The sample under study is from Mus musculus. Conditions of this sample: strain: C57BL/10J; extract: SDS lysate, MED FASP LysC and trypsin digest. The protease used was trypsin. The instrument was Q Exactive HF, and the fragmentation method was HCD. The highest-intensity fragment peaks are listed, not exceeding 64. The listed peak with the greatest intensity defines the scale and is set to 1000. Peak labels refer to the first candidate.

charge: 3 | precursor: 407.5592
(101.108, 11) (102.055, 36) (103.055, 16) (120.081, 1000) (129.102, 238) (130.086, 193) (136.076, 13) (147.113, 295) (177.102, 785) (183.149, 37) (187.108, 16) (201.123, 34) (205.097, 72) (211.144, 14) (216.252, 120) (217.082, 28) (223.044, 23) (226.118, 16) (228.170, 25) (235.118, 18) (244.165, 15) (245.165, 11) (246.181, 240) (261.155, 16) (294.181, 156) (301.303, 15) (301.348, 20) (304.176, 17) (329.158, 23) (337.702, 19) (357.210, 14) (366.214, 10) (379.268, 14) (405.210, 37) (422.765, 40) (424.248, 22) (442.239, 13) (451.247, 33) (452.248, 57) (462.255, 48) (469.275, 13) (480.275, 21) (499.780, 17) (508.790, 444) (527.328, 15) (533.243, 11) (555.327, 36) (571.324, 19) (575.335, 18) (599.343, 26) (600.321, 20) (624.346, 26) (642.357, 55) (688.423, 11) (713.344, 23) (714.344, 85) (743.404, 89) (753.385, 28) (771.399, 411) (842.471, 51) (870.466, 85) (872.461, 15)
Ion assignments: 101.11 [immonium K] | 102.06 [immonium E] | 120.08 [immonium F] | 129.10 [y1-H2O] | 130.09 [y1-NH3] | 147.11 [y1] | 177.10 [a2] | 201.12 [internal LS] | 205.10 [b2] | 217.08 [internal SE] | 228.17 [y2-H2O] | 246.18 [y2] | 329.16 [internal GDR] | 357.21 [y3-H2O] | 422.77 [y7 2+] | 442.24 [internal GDRL] | 462.26 [y4] | 480.28 [y8 2+] | 499.78 [y9-H2O 2+] | 508.79 [y9 2+] | 533.24 [b5] | 575.34 [y5] | 688.42 [y6]
Proposed peptide: GFGDRLLSEVK
How sure: almost certain, 99%
Alternatives: none
Precursor error: -0.3 ppm
Share of listed intensity explained: 68%
Backbone bonds with an ion: 8 of 10
Order not fixed by the main ion series: G1-F2, S8-E9